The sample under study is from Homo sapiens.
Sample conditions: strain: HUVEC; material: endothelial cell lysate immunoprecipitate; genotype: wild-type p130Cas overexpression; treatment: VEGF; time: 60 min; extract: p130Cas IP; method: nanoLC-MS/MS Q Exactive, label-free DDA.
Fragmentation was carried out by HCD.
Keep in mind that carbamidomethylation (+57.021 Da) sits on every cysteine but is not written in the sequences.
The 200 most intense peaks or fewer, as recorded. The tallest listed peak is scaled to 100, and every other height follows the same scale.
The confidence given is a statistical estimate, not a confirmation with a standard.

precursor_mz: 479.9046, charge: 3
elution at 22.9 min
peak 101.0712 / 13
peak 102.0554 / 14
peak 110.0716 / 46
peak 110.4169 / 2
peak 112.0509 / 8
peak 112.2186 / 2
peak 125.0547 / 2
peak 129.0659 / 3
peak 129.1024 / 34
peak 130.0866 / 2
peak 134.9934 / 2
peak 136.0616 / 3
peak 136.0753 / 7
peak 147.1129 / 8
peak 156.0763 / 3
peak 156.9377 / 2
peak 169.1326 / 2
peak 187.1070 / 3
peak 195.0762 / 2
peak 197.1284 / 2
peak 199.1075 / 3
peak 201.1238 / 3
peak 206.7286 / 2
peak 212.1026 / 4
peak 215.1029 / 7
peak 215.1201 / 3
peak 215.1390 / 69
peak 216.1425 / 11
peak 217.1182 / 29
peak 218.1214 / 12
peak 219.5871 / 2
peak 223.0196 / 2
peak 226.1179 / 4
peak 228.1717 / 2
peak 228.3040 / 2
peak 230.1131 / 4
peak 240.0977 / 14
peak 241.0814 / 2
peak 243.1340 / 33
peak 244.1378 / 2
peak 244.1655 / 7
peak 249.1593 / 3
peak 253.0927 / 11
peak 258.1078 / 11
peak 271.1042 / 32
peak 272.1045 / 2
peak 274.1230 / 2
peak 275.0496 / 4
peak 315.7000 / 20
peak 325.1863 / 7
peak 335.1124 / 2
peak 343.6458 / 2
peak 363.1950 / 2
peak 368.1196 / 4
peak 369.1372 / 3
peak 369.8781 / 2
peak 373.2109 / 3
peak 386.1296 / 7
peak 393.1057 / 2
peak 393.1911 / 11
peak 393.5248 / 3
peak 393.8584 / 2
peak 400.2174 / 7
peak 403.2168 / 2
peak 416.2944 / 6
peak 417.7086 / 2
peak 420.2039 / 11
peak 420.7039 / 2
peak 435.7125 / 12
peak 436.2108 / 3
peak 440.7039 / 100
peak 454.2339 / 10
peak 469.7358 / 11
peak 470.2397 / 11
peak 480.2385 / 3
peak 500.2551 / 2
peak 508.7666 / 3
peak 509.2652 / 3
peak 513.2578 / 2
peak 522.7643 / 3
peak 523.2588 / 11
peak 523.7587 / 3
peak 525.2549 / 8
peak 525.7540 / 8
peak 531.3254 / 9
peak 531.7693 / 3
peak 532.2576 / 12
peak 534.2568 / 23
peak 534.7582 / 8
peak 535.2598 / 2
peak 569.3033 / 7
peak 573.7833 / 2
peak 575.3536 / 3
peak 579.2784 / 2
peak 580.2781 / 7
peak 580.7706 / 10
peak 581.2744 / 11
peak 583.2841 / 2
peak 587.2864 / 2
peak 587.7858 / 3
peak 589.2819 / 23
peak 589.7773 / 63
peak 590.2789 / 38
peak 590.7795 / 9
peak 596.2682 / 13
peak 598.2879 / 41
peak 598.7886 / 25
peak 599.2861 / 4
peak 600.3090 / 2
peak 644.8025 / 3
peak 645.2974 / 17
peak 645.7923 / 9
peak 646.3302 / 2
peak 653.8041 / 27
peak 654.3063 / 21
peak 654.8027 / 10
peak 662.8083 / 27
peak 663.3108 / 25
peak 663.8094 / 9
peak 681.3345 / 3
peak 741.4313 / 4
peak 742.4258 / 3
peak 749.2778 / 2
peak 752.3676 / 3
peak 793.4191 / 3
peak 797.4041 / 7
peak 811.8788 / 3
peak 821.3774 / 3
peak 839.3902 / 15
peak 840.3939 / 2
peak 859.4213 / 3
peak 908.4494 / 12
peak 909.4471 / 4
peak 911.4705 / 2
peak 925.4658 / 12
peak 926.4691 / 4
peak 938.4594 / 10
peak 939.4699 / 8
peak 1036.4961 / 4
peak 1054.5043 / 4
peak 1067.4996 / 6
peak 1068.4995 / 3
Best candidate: LEQEVSRPIDHD
Confidence: 99%
PTMs: none; Molecular formula: C60H96N18O23; Monoisotopic mass: 1436.6896 Da; Intensity explained: 56%; Bond coverage: 9 of 11; Source protein: Breast cancer anti-estrogen resistance protein 1 (BCAR1, P56945); Protein's organism: Homo sapiens; Stretches of unproven order: P8-I9, H11-D12
Labelled peaks: 101.0712 imm Q, 102.0554 imm E, 110.0716 imm H, 187.1070 VS internal, 215.1390 a2, 216.1425 a2 13C, 230.1131 EQ-CO internal, 240.0977 EQ-H2O internal, 243.1340 b2, 244.1378 SR internal, 253.0927 y2-H2O, 258.1078 EQ internal, 271.1042 y2, 272.1045 y2 13C, 368.1196 y3-H2O, 386.1296 y3, 420.2039 y7^2, 420.7039 y7^2 13C, 469.7358 y8^2, 470.2397 y8^2 13C, 525.2549 y9-H2O^2, 525.7540 y9-H2O^2 13C, 534.2568 y9^2, 534.7582 y9^2 13C, 535.2598 y9^2 13C2, 589.2819 y10-H2O^2, 589.7773 y10-NH3^2, 590.2789 y10-NH3^2 13C, 590.7795 y10-NH3^2 13C2, 596.2682 y5, 598.2879 y10^2, 598.7886 y10^2 13C, 599.2861 y10^2 13C2, 653.8041 y11-H2O^2, 654.3063 y11-H2O^2 13C, 654.8027 y11-H2O^2 13C2, 662.8083 y11^2, 663.3108 y11^2 13C, 663.8094 y11^2 13C2, 752.3676 y6, 821.3774 y7-H2O, 839.3902 y7, 840.3939 y7 13C, 938.4594 y8, 939.4699 y8 13C, 1067.4996 y9, 1068.4995 y9 13C